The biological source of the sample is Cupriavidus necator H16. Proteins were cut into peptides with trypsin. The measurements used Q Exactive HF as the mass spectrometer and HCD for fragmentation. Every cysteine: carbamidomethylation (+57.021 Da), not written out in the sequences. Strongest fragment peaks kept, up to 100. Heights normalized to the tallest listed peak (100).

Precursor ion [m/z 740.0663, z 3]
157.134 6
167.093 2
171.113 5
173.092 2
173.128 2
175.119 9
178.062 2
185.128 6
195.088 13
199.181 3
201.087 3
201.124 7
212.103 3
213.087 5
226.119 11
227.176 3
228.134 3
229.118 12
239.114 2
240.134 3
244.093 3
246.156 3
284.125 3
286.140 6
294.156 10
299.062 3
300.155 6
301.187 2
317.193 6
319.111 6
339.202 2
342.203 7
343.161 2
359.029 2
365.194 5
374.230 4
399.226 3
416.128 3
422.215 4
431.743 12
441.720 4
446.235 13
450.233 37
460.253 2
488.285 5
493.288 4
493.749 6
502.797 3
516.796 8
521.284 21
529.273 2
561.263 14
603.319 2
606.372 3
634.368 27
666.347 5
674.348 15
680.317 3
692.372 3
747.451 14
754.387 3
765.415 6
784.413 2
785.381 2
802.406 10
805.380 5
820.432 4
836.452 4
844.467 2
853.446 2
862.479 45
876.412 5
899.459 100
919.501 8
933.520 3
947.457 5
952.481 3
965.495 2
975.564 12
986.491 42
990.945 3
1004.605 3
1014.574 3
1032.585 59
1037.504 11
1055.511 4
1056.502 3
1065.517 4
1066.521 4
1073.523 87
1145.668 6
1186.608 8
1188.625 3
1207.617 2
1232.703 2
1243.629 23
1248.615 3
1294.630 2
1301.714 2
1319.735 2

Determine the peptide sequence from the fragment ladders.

In neutral form, the 3+ precursor at m/z 740.0663 has a mass of 2217.177 Da.

y series | from C-terminus | start H2O + H+ (19.018):
y1 175.119: +156.101 = R
y2 246.156: +71.037 = A
y3 317.193: +71.037 = A
y4 446.235: +129.042 = E
y5 561.263: +115.028 = D
y6 674.348: +113.085 = L/I
y7 802.406: +128.058 = Q
y8 899.459: +97.053 = P
y9 986.491: +87.032 = S
y10 1073.523: +87.032 = S
y11 1186.608: +113.085 = L/I
y12 1243.629: +57.021 = G
Difference between MH+ and the last y ion: 974.56 = unidentified residues

We read the b series from the N-terminus, starting from a proton (1.007):
b2 195.088: +194.081 = a gap that fits G + H (order open)
b3 294.156: +99.068 = V
b4 365.194: +71.038 = A
b5 422.215: +57.021 = G
b6 521.284: +99.069 = V
b7 634.368: +113.084 = L/I
b8 747.451: +113.083 = L/I
b9 862.479: +115.028 = D
b10 975.564: +113.085 = L/I
b11 1032.585: +57.021 = G
b12 1145.668: +113.083 = L/I
b13 1232.703: +87.035 = S
b14 1319.735: +87.032 = S

Sequence with mass gaps: {194.081}VAGVLLDLGLSSPQLDEAAR. L = Leu or Ile.

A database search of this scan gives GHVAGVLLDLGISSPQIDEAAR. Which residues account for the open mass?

Gap 194.081 -> GH (194.080)
Whole peptide: calculated 2217.175 Da, measured 2217.177.

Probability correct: 0.99
Peaks accounted for:
a2: 167.093
int. VA: 171.113
int. EA-CO: 173.092
int. IS-CO: 173.128
y1: 175.119
b2: 195.088
int. LL-CO: 199.181
int. EA: 201.087
int. IS: 201.124
int. PQ: 226.119
int. LL: 227.176
int. VAG: 228.134
int. LD: 229.118
y2: 246.156
int. DLG: 286.140
b3: 294.156
y3: 317.193
int. PQI: 339.202
int. LLD: 342.203
b4: 365.194
b8++: 374.230
int. LDLG: 399.226
b5: 422.215
b9++: 431.743
y8-NH3++: 441.720
y4: 446.235
y8++: 450.233
b10++: 488.285
a6: 493.288
y9++: 493.749
b11++: 516.796
b6: 521.284
y5: 561.263
a7: 606.372
b7: 634.368
y6: 674.348
b8: 747.451
y7-NH3: 785.381
y7: 802.406
b9-H2O: 844.467
b9: 862.479
y8: 899.459
b10: 975.564
y9: 986.491
b11-H2O: 1014.574
b11: 1032.585
y10-H2O: 1055.511
y10-NH3: 1056.502
y10: 1073.523
b12: 1145.668
y11: 1186.608
b13: 1232.703
y12: 1243.629
b14-H2O: 1301.714
b14: 1319.735
Likely interfering peptide: ALDLNMQLEFQR (2+, m/z 739.38): b2 185.128, b3 300.155, y5 692.372, y6 820.432, y8 1065.517